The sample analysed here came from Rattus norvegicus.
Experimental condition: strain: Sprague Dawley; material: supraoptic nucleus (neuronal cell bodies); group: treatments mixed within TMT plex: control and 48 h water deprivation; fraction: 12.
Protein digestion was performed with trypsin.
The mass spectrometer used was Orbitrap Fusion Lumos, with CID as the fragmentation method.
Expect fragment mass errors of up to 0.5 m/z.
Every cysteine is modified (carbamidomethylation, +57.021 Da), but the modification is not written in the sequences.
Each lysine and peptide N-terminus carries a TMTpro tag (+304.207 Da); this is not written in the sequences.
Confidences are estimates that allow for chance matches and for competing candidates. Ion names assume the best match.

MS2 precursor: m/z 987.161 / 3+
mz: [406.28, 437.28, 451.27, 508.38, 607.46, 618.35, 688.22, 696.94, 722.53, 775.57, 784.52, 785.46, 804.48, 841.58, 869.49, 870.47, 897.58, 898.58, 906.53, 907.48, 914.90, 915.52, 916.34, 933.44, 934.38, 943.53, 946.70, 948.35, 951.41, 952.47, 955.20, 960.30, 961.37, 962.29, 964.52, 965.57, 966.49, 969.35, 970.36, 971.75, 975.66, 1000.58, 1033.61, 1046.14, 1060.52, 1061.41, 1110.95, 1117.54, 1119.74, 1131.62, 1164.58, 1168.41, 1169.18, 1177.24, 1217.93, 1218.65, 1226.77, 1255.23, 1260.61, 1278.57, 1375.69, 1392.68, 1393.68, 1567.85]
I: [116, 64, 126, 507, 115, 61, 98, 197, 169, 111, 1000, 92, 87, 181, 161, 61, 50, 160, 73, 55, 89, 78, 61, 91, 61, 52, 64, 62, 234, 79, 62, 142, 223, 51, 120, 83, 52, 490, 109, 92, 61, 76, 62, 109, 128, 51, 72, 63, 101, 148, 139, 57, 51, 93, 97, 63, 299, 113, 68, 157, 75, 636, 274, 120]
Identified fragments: b1 406.28; y1 451.27; y2 508.38; y3 607.46; b3 618.35; b9++ 696.94; y4 722.53; y11-H2O++ 775.57; y11++ 784.52; b4 804.48; y12++ or b12-H2O++ 841.58; y5 869.49; y5 13C 870.47; y13++ 898.58; b13++ 914.90; y14++ 955.20; b5 964.52; b5 13C 965.57; b14-H2O++ 971.75; y6 1000.58; b15++ 1046.14; b16++ 1119.74; y7 1131.62; b7 1164.58; b17++ 1177.24; b18++ 1226.77; b19++ 1255.23; b8 1278.57; b9-NH3 1375.69; b9 1392.68; b9 13C 1393.68; y11 1567.85
Candidate peptides:
* TPDWCSLNNPPLEMMFDVGK [confident, 99%]
Modifications: only the fixed ones
Elemental formula: C119[13C]14H205N27[15N]4O38S3
Share of listed intensity explained: 66%
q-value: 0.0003
From protein: Actin related protein 10 (Actr10, A0A8I6A8R4)
Residues: 446-465
Observed mass: 2958.461 Da
Residues the ladder does not order: P2-D3, P10-E13